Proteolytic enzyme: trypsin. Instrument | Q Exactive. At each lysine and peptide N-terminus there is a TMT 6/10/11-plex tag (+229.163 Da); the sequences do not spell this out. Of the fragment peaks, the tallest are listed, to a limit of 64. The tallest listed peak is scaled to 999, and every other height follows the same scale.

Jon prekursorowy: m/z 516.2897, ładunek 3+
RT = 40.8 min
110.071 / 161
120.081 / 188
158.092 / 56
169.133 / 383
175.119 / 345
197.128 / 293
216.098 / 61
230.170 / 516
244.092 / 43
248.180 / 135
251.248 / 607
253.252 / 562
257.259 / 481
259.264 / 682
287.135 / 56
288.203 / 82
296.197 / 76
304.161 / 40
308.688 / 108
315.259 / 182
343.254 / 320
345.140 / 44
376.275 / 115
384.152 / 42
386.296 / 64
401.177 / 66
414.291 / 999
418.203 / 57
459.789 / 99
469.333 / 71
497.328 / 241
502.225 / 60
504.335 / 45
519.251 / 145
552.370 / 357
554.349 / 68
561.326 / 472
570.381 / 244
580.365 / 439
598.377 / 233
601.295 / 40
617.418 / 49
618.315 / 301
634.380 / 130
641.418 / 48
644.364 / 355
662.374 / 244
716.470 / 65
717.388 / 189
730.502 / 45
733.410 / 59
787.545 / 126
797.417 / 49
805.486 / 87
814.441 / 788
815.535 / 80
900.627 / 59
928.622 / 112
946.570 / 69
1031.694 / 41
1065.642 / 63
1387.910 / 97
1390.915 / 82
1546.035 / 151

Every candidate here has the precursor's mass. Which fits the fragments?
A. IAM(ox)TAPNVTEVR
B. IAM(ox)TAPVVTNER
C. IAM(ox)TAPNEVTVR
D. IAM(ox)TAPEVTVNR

B (IAM(ox)TAPVVTNER). b and y ions that find a matching peak: 8 for A, 12 for B, 8 for C and 8 for D.

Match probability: 0.99
Interpreted peaks: 158.09 y1-NH3 | 175.12 y1 | 230.17 whole tag | 287.14 y2-NH3 | 296.20 internal PVV | 304.16 y2 | 315.26 a1 | 343.25 b1 | 345.14 internal TNE | 386.30 a2 | 401.18 y3-NH3 | 414.29 b2 | 418.20 y3 | 497.33 b3-CH4SO | 502.23 y4-NH3 | 519.25 y4 | 561.33 b3 | 598.38 b4-CH4SO | 601.30 y5-NH3 | 618.32 y5 | 634.38 a4 | 644.36 b4-H2O | 662.37 b4 | 717.39 y6 | 733.41 b5 | 797.42 y7-NH3 | 814.44 y7 | 1065.64 b9-CH4SO